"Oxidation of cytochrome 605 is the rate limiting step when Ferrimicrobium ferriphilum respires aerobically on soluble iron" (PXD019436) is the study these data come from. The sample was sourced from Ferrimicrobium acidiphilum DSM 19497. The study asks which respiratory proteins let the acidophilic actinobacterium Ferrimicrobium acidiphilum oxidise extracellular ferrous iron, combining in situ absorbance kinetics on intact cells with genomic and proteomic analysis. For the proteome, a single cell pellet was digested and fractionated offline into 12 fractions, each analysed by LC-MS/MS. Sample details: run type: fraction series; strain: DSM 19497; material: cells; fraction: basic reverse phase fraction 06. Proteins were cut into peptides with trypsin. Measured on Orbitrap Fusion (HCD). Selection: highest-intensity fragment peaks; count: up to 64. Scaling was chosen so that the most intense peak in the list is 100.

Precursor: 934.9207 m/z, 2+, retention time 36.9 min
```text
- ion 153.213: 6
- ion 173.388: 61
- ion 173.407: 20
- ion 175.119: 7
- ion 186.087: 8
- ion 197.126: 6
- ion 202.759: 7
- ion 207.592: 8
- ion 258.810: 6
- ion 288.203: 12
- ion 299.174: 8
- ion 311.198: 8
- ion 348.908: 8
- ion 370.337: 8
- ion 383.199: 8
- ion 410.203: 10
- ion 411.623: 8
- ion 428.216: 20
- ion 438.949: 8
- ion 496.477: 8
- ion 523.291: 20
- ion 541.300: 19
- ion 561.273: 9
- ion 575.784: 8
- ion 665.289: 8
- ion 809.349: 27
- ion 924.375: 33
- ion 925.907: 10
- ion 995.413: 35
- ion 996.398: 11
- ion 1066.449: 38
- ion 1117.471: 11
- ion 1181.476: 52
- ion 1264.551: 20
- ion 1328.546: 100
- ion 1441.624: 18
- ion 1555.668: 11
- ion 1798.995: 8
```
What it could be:
#1 ELANIFDAADGSDM[Oxidation]DIR, 0.99
Elemental formula: C77H121N21O31S; Precursor error: +0.6 ppm; Cleavages seen: 11 of 16; Residues the ladder does not order: E1-A3, G11-S12, D13-D15
Peak annotations:
```text
- ion 153.213: 6 = ?
- ion 173.388: 61 = ?
- ion 173.407: 20 = ?
- ion 175.119: 7 = y1
- ion 186.087: 8 = int. AN
- ion 197.126: 6 = ?
- ion 202.759: 7 = ?
- ion 207.592: 8 = ?
- ion 258.810: 6 = ?
- ion 288.203: 12 = y2
- ion 299.174: 8 = int. LAN
- ion 311.198: 8 = ?
- ion 348.908: 8 = ?
- ion 370.337: 8 = ?
- ion 383.199: 8 = ?
- ion 410.203: 10 = b4-H2O
- ion 411.623: 8 = ?
- ion 428.216: 20 = b4
- ion 438.949: 8 = ?
- ion 496.477: 8 = ?
- ion 523.291: 20 = b5-H2O
- ion 541.300: 19 = b5
- ion 561.273: 9 = ?
- ion 575.784: 8 = ?
- ion 665.289: 8 = y5
- ion 809.349: 27 = y7
- ion 924.375: 33 = y8
- ion 925.907: 10 = ?
- ion 995.413: 35 = y9
- ion 996.398: 11 = ?
- ion 1066.449: 38 = y10
- ion 1117.471: 11 = y11-CH4SO
- ion 1181.476: 52 = y11
- ion 1264.551: 20 = y12-CH4SO
- ion 1328.546: 100 = y12
- ion 1441.624: 18 = y13
- ion 1555.668: 11 = y14
- ion 1798.995: 8 = ?
```